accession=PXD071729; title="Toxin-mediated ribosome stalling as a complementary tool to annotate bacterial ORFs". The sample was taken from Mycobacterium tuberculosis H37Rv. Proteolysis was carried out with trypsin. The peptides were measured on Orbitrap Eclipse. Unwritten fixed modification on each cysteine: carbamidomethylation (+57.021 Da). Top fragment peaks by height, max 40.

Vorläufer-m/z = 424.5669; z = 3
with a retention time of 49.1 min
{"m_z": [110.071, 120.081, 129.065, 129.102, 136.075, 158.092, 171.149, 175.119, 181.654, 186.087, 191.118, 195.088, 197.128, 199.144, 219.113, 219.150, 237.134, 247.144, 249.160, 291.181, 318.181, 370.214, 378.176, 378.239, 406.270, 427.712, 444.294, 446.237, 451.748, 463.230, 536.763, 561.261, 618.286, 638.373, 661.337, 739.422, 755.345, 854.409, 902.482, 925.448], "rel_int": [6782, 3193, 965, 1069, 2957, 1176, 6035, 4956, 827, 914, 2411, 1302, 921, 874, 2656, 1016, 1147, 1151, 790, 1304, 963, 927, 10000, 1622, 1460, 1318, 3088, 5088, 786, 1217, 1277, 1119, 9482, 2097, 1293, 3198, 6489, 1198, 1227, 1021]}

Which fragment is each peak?
* 175.119 = y1
* 444.294 = y4
* 291.181 = y5 2+
* 638.373 = y6
* 739.422 = y7
* 902.482 = y8
* 451.748 = y8 2+
* 129.065 = b2
* 370.214 = b4
* 158.092 = y1-NH3
* 110.071 = imm H
* 136.075 = imm Y

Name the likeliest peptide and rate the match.
AGQLYTGHGVIR
Estimated probability: 99%
Next best: nothing close
Another precursor seems to contribute: VVFAVHGDAAER, 3+, precursor 424.22. Ions: b2 199.144, y4 446.237, y5 561.261, y6 618.286, y7 755.345, y8 854.409, y9 925.448